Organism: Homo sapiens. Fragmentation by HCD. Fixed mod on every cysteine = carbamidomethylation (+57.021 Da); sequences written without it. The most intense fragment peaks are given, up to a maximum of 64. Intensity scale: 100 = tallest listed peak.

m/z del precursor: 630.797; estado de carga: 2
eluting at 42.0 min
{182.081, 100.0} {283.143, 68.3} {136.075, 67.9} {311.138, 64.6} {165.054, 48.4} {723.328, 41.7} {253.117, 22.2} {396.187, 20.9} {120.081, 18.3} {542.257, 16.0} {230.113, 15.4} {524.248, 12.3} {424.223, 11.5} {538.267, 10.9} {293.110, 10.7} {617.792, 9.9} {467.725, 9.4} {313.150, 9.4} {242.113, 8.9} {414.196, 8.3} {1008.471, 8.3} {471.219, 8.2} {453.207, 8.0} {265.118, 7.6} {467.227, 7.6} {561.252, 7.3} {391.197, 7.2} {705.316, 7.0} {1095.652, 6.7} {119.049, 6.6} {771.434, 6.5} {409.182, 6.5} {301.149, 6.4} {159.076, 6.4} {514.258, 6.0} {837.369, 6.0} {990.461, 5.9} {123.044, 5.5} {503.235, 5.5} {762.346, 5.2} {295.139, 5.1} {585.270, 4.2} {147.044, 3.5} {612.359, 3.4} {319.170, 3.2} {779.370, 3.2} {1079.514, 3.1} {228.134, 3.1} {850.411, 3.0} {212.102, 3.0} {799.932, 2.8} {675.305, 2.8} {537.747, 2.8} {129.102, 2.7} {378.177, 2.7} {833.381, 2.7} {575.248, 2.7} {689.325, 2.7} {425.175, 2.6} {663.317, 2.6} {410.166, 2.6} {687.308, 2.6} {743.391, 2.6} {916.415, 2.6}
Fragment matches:
m/z 182.08: y(1)
m/z 253.12: y(2)
m/z 723.33: y(8)
m/z 837.37: y(9)
m/z 311.14: b(2)
m/z 424.22: b(3)
m/z 538.27: b(4)
m/z 779.37: b(7)
m/z 850.41: b(8)
m/z 1008.47: b(10)
m/z 1079.51: b(11)
m/z 705.32: y(8)-H2O
m/z 675.31: b(6)-NH3
m/z 762.35: b(7)-NH3
m/z 833.38: b(8)-NH3
m/z 990.46: b(10)-H2O
m/z 283.14: a(2)
m/z 159.08: internal SA
m/z 212.10: internal NP
m/z 228.13: internal IN
m/z 230.11: internal ATG
m/z 242.11: internal PGS
m/z 301.15: internal ATGA
m/z 313.15: internal PGSA
m/z 391.20: internal YIN
m/z 414.20: internal PGSAT
m/z 471.22: internal PGSATG
m/z 120.08: Imm-F
m/z 136.08: Imm-Y
Peptide call: FYINPGSATGAY (near certain, 99%)
Mods: none; Elemental formula: C59H81N13O18; Calculated monoisotopic mass: 1259.5823 Da; Intensity explained: 68%; Cleavages seen: 7 of 11; Organism: Homo sapiens; Observed mass: 1259.579 Da; Stretches of unproven order: F1-Y2, P5-S7, T9-G10